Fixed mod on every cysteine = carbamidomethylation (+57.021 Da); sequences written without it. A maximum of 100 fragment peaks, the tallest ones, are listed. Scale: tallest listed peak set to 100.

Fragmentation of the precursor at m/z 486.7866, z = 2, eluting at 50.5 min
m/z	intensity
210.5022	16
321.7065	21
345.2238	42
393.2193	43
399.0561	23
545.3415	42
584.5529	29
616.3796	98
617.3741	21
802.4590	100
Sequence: AVWAK(lac)GIR
Estimated confidence: more likely than not
Peak assignments:
ion	m/z
y3+	345.2238
y4+	545.3415
y5+	616.3796
y6+	802.4590
y6-NH3++	393.2193

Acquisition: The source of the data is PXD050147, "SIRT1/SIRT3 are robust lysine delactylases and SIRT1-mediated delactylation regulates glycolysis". In terms of species, the sample is from Homo sapiens. Recorded for this sample: strain: HepG2; material: cells; health: hepatoblastoma; genotype: SIRT1 knockout; extract: lysine lactylation peptide enrichment (pan anti-Kla). Enzyme: trypsin. MS instrument: Q Exactive HF | fragmentation: HCD.